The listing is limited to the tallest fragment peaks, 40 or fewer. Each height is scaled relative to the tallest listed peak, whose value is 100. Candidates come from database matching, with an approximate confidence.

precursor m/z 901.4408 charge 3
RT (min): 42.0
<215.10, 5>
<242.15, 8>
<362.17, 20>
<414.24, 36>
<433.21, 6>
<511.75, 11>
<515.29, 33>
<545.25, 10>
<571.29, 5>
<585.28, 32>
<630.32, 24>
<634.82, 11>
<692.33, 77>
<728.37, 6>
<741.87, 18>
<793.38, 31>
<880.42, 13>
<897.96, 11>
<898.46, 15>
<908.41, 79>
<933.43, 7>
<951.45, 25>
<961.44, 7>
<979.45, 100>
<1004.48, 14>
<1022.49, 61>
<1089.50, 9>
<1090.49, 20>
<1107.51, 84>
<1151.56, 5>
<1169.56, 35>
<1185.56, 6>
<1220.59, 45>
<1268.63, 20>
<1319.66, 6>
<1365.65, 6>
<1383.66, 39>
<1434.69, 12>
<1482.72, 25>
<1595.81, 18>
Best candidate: EAVTNHDLAAFVDVLQADYDTPAAR
How sure: very strong
Other contenders: nothing close
Formula: C118H180N32O41 | Monoisotopic mass: 2701.2984 Da | Explained intensity: 98% | Cleavages seen: 15 of 24 | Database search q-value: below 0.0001 | Protein: Adenylosuccinate lyase (purB, A0A0D8FWF8) | Measured neutral mass: 2701.301 Da | Order not fixed by the main ion series: E1-T4, N5-L8, P22-R25
Peak labels:
m/z 215.10: int. VD
m/z 242.15: int. LQ
m/z 362.17: int. FVD
m/z 414.24: y4+
m/z 433.21: int. AFVD
m/z 511.75: b10++
m/z 515.29: y5+
m/z 545.25: y10-H2O++
m/z 585.28: b11++
m/z 630.32: y6+
m/z 634.82: b12++
m/z 692.33: b13++
m/z 741.87: b14++
m/z 793.38: y7+
m/z 880.42: b8+
m/z 897.96: b17++
m/z 898.46: b17++ M+1
m/z 908.41: y8+
m/z 951.45: b9+
m/z 961.44: y9-H2O+
m/z 979.45: y9+
m/z 1004.48: b10-H2O+
m/z 1022.49: b10+
m/z 1089.50: y10-H2O+
m/z 1090.49: y10-NH3+
m/z 1107.51: y10+
m/z 1151.56: y21++
m/z 1169.56: b11+
m/z 1220.59: y11+
m/z 1268.63: b12+
m/z 1319.66: y12+
m/z 1365.65: b13-H2O+
m/z 1383.66: b13+
m/z 1434.69: y13+
m/z 1482.72: b14+
m/z 1595.81: b15+

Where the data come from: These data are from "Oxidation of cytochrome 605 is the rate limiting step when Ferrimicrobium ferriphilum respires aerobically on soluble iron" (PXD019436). The analysed material came from Ferrimicrobium acidiphilum DSM 19497. The sample: strain: DSM 19497; material: cells. Proteins were cut into peptides with trypsin. Instrument: Orbitrap Fusion; fragmentation: HCD.